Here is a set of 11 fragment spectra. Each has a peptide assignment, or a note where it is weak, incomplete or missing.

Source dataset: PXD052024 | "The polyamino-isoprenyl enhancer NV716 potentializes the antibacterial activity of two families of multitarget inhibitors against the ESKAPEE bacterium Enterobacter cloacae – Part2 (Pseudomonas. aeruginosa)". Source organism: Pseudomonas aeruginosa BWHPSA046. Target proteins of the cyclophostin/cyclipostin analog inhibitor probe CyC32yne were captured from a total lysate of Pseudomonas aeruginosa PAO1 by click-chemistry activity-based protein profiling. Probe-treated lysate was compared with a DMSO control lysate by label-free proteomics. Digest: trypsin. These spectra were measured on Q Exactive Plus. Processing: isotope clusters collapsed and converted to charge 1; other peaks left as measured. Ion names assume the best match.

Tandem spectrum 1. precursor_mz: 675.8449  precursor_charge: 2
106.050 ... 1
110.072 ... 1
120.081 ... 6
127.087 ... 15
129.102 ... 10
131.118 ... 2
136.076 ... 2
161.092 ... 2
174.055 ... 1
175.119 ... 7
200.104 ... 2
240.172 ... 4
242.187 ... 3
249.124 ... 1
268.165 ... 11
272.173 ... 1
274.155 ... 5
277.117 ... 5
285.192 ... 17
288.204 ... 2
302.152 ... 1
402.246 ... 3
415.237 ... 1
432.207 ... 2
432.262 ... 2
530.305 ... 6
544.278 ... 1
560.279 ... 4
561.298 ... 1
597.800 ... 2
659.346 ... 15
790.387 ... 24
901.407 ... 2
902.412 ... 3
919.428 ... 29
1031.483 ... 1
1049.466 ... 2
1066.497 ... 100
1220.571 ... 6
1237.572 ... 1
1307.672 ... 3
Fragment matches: y1 +R 175.119; y2 +L 288.204; y3 +N 402.246; y4 +Q 530.305; y5 +E 659.346; y6 +M 790.387; y7 +E 919.428; y8 +F 1066.497; b2 +IK(+43.01) 285.192; b3 +F 432.262; b4 +E 561.298; y7-NH3 902.412; y8-NH3 1049.466; y9-NH3 1220.571; b2-NH3 268.165; b3-NH3 415.237; b4-NH3 544.278; internal-FE-CO 249.124; internal-FE 277.117; imm(F) 120.081
Putative IDs:
1) IK(+43.01)FEMEQNLR (prob. 75%)
2) (+43.01)-IKFEMEQNLR (prob. 10%)
Protein: Keratin, type I cytoskeletal 9 (KRT9, P35527); Species: Homo sapiens; Measured neutral mass: 1349.675 Da

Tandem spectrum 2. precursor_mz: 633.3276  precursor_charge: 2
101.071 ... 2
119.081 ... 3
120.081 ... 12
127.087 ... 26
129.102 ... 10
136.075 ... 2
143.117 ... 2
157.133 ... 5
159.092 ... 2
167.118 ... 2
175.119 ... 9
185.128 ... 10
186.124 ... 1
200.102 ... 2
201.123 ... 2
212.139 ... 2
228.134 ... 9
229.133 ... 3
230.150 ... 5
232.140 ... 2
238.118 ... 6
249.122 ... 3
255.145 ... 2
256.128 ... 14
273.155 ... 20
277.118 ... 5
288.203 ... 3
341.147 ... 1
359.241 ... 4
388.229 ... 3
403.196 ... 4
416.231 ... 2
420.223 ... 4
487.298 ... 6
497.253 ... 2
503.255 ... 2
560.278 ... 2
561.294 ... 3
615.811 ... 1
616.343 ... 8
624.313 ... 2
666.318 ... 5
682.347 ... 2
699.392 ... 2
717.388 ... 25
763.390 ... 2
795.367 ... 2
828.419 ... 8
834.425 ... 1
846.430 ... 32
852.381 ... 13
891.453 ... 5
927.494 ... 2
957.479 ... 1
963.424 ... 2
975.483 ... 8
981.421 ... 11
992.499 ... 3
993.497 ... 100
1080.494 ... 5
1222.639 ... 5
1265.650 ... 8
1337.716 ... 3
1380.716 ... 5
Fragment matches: y1 +R 175.119; y2 +L 288.203; y3 +A 359.241; y4 +Q 487.298; y5 +E 616.343; y6 +T 717.388; y7 +E 846.430; y8 +F 993.497; y8^2 497.253; b2 +TK(+43.01) 273.155; b3 +F 420.223; y7-H2O 828.419; y8-H2O 975.483; b2-H2O 255.145; b2-NH3 256.128; b3-NH3 403.196; precursor 1265.650; internal-AL-CO 157.133; internal-AL 185.128; internal-QA 200.102; internal-FE-CO 249.122; internal-FE 277.118; imm(Q) 101.071; imm(F) 120.081
Putative IDs:
1) TK(+43.01)FETEQALR (prob. 90%)
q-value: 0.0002; Protein: Keratin, type I cytoskeletal 17 (KRT17, Q04695); Species: Homo sapiens; Measured neutral mass: 1264.641 Da

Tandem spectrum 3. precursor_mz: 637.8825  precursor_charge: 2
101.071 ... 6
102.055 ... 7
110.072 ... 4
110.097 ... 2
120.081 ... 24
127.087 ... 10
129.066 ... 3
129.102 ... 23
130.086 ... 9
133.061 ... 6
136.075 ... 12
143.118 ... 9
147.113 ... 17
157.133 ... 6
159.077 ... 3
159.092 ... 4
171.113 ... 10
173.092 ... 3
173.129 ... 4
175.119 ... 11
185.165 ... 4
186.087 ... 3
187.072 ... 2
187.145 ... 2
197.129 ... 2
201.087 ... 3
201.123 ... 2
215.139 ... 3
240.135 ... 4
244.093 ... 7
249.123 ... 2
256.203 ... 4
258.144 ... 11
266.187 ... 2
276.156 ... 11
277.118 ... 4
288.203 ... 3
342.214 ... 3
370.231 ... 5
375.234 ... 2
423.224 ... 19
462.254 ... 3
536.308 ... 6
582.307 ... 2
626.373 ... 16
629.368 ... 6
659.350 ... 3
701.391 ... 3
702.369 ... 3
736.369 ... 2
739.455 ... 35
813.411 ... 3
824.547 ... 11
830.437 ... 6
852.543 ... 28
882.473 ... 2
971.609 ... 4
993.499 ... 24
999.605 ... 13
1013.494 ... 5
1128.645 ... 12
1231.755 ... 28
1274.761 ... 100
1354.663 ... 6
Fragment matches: y1 +K 147.113; y2 +E 276.156; y3 +F 423.224; y4 +I 536.308; b5 626.373; b6 +L 739.455; b6^2 370.231; b7 +I 852.543; b8 +F 999.605; b9 +E 1128.645; y1-H2O 129.102; y1-NH3 130.086; y2-H2O 258.144; a7 824.547; a8 971.609; precursor-NH3^2 629.368; precursor 1274.761; imm(E) 102.055; imm(F) 120.081
Putative IDs:
1) RK(+43.01)NIALIFEK (prob. 85%)
Protein: Ornithine carbamoyltransferase, catabolic (arcB, P08308); Species: Pseudomonas aeruginosa; Measured neutral mass: 1273.750 Da

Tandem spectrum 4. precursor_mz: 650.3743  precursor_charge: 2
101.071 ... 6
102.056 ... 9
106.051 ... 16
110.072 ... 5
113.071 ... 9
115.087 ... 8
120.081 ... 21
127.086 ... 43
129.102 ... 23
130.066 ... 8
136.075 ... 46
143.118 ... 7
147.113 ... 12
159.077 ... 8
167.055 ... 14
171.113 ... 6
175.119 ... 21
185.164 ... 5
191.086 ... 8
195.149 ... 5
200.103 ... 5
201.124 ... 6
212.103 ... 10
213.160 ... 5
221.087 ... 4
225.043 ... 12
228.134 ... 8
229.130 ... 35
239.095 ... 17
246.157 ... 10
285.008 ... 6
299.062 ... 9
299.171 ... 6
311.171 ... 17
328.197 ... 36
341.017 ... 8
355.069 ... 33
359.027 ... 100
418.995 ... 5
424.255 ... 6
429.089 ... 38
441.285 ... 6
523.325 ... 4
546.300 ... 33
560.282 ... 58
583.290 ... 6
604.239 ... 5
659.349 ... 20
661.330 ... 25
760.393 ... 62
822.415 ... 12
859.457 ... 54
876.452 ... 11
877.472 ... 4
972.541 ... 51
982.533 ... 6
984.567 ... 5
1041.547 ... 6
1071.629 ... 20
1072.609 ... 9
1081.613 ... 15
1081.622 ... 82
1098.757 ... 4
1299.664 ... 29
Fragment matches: y1 +R 175.119; y6 546.300; y7 +D 661.330; y8 +V 760.393; y9 +V 859.457; y10 +L 972.541; y11 +V 1071.629; b2 +GK(+43.01) 229.130; b3 +V 328.197; b4 +L 441.285; b2-NH3 212.103; b3-NH3 311.171; b4-NH3 424.255; b5-NH3 523.325
Putative IDs:
1) GK(+43.01)VLVVDGGGSLR (prob. 80%)
2) (+43.01)-GKVLVVDGGGSLR (prob. 10%)
Protein: Putative 4-hydroxy-4-methyl-2-oxoglutarate aldolase (PA1772, Q9I2W7); Species: Pseudomonas aeruginosa; Measured neutral mass: 1298.734 Da

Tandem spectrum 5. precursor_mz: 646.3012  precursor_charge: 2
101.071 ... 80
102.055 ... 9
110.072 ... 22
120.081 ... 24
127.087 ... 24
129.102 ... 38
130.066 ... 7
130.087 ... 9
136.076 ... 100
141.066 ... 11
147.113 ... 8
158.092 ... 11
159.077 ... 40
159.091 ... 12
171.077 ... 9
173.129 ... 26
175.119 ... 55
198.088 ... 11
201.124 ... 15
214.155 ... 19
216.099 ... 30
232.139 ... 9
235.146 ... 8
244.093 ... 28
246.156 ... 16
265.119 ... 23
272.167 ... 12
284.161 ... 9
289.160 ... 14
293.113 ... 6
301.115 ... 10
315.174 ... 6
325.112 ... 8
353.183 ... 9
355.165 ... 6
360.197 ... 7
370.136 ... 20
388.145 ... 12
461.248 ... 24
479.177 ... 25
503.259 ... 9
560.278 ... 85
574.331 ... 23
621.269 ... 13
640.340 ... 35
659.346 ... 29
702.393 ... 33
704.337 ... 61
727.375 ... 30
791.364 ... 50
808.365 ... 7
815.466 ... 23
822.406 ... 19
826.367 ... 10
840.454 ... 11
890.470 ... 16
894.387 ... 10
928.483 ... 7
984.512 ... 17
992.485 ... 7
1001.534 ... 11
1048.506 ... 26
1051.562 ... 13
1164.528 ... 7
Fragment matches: y1 +R 175.119; y2 +G 232.139; y6 704.337; y7 +S 791.364; y10 +GSL 1048.506; b2 +(+57.02)-AD 244.093; b3 +G 301.115; b4 +S 388.145; y1-NH3 158.092; y3-CH4SO 315.174; y6-CH4SO 640.340; y7-CH4SO 727.375; y8-CH4SO 840.454; y10-CH4SO 984.512; b4-H2O 370.136; a1 101.071; a2 216.099
Putative IDs:
1) (+57.02)-ADGSLSPLDM(+15.99)GR (prob. 40%)
2) AD(+57.02)GSLSPLDM(+15.99)GR (prob. 35%)
Measured neutral mass: 1290.588 Da

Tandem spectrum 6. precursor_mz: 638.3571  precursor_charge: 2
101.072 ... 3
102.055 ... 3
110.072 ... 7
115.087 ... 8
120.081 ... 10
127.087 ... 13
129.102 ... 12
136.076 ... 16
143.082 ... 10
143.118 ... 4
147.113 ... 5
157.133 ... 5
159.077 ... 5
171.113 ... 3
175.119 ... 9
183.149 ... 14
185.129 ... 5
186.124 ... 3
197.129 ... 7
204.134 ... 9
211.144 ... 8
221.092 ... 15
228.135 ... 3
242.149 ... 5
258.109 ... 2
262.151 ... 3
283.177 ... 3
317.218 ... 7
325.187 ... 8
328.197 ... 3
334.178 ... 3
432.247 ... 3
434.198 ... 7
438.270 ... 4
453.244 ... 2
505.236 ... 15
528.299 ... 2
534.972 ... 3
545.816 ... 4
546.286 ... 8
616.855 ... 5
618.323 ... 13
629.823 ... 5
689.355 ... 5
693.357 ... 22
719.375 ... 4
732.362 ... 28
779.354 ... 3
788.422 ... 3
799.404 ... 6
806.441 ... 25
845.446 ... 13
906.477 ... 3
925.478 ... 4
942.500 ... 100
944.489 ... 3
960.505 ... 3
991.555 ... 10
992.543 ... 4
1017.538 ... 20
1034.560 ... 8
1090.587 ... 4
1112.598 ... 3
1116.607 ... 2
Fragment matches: y1 +K 147.113; y2 +G 204.134; y3 +L 317.218; y4 +D 432.247; y5 +N 546.286; y6 +F 693.357; y7 +L 806.441; y9 +GK(+43.01) 1034.560; b2 +AA 143.082; b3 +V 242.149; y1-H2O 129.102; y2-H2O 186.124; y9-NH3 1017.538; y10-NH3 1116.607; b5-NH3 453.244; b6-H2O^2 283.177; a2 115.087; internal-AVG 228.135; internal-VGK(+43.01) 328.197; imm(F) 120.081
Putative IDs:
1) AAVGK(+43.01)LFNDLGK (prob. 90%)
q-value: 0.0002; Protein: Large ribosomal subunit protein bL17 (rplQ, O52761); Species: Pseudomonas aeruginosa; Measured neutral mass: 1274.700 Da

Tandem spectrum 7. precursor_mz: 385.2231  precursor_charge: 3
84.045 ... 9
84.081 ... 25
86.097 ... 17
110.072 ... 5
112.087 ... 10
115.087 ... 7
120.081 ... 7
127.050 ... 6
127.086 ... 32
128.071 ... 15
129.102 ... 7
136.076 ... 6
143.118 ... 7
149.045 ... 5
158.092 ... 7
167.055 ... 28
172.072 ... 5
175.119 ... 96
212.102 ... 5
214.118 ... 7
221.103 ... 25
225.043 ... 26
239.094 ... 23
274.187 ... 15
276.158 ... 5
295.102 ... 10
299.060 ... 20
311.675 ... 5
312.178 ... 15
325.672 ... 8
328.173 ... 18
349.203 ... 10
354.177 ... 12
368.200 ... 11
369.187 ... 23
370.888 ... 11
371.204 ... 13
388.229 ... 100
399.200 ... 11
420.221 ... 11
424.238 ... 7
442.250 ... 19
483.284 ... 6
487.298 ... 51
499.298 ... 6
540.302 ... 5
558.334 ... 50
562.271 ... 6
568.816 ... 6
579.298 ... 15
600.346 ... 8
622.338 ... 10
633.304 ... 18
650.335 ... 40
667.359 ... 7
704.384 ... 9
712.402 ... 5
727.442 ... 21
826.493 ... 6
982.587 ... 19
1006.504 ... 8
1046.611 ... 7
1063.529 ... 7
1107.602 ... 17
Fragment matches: y1 +R 175.119; y2 +V 274.187; y3 +N 388.229; y4 +V 487.298; y5 +A 558.334; y7 +PK(+43.01) 826.493; y8 +R 982.587; b2 +GN 172.072; b3 +R 328.173; b6 +PK(+43.01)A 667.359; y1-NH3 158.092; y3-NH3 371.204; y6-NH3 712.402; y8-NH3^2 483.284; y9-NH3^2 540.302; b5-NH3 579.298; b6-NH3 650.335; b6-NH3^2 325.672; internal-VN 214.118; imm(R-NH3) 112.087
Putative IDs:
1) GNRPK(+43.01)AVNVR (prob. 90%)
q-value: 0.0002; Protein: UDP-N-acetylglucosamine 1-carboxyvinyltransferase (murA, Q9HVW7); Species: Pseudomonas aeruginosa; Measured neutral mass: 1152.647 Da

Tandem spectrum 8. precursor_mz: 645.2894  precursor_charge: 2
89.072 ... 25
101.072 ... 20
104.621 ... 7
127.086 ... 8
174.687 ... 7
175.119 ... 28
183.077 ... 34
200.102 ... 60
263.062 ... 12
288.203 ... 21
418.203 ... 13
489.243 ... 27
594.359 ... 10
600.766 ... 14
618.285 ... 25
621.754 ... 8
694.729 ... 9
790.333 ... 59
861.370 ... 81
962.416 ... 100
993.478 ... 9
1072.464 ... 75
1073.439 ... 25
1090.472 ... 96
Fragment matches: y1 +R 175.119; y3 +NE 418.203; y4 +A 489.243; y5 +E 618.285; y6 +D(+57.02) 790.333; y7 +A 861.370; y8 +T 962.416; y9 +Q 1090.472; b2 +AQ 200.102; y9-H2O 1072.464; y9-NH3 1073.439; y10-H2O^2 600.766; b2-NH3 183.077; imm(Q) 101.072
Putative IDs:
1) AQQTAD(+57.02)EANER (prob. 75%)
Measured neutral mass: 1288.564 Da

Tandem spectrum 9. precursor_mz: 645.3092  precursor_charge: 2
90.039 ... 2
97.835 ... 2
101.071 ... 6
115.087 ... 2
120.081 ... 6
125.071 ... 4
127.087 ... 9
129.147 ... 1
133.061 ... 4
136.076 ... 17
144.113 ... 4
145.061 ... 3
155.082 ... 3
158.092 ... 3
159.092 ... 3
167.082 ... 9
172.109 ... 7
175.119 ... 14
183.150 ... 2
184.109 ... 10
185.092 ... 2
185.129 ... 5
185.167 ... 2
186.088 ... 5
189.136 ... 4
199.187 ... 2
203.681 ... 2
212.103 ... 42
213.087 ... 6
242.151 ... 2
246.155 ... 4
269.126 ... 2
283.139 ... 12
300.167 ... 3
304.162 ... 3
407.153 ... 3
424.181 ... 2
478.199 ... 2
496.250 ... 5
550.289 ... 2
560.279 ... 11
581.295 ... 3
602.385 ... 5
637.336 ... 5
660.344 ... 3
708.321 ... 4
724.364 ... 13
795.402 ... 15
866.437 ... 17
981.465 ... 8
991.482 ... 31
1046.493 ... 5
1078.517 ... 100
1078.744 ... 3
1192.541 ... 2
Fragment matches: y1 +R 175.119; y2 +E 304.162; y5 +SFV 637.336; y6 +S 724.364; y7 +A 795.402; y8 +A 866.437; y9 +D 981.465; y10 +P 1078.517; b2 +PN 212.103; b4 +PD 424.181; y1-NH3 158.092; b4-NH3 407.153; a2 184.109; internal-PD-CO 185.092; internal-PD 213.087; imm(F) 120.081
Putative IDs:
1) PNPDAASSFVER (prob. 99%)
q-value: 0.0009; Protein: NAD-specific glutamate dehydrogenase (gdhB, Q9HZE0); Species: Pseudomonas aeruginosa; Measured neutral mass: 1288.604 Da

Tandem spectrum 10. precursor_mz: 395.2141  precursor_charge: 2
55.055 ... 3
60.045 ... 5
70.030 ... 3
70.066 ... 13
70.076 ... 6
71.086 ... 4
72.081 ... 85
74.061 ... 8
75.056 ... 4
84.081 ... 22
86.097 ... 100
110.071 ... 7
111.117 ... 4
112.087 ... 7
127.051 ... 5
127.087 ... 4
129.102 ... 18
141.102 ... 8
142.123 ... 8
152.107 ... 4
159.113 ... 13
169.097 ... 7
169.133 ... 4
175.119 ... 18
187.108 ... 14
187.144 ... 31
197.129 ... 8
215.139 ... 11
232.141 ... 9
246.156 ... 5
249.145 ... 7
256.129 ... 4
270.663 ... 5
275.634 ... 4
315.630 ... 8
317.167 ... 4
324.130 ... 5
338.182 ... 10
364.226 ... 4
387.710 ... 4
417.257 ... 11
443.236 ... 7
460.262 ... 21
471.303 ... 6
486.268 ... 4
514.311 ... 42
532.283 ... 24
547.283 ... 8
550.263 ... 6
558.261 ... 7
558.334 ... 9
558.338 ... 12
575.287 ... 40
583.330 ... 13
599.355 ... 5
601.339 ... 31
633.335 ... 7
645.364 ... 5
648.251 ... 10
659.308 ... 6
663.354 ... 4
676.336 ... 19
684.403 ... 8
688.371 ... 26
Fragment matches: y1 +R 175.119; y2 +G 232.141; y4 +GK(+43.01) 460.262; y5 +D 575.287; y6 +T 676.336; b2 +LT 215.139; y4-NH3 443.236; y5-NH3 558.261; y6-NH3 659.308; b2-H2O 197.129; a2 187.144; imm(T) 74.061; imm(L/I) 86.097; imm(R-NH3) 112.087
Putative IDs:
1) LTDGK(+43.01)GR (prob. 90%)
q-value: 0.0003; Measured neutral mass: 788.414 Da

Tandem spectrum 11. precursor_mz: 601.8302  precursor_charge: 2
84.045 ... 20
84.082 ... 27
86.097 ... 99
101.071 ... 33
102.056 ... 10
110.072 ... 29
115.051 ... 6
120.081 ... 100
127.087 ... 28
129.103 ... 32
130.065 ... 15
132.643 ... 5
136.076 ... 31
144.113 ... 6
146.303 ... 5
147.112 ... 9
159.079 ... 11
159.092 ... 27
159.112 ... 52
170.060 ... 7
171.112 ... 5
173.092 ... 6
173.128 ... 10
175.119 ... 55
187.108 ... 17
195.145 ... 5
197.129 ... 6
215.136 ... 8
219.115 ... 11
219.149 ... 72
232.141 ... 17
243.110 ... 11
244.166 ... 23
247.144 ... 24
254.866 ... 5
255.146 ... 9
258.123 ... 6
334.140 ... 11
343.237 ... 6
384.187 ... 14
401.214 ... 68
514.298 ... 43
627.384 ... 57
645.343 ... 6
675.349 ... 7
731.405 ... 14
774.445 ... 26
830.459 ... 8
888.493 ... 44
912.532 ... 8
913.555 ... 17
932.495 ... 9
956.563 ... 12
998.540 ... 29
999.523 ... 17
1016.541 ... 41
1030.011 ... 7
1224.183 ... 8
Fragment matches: y1 +R 175.119; y3 +PE 401.214; y4 +L 514.298; y5 +L 627.384; y6 +F 774.445; y7 +N 888.493; b2 +SV 187.108; y3-NH3 384.187; y8-H2O 998.540; y8-NH3 999.523; a2 159.112; internal-QN 243.110; imm(E-H2O) 84.045; imm(L/I) 86.097; imm(Q) 101.071; imm(E) 102.056; imm(F) 120.081
Putative IDs:
1) SVQNFLLPER (prob. 99%)
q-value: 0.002; Protein: Phosphoenolpyruvate carboxykinase (ATP) (pckA, Q9HTZ7); Species: Pseudomonas aeruginosa; Measured neutral mass: 1201.646 Da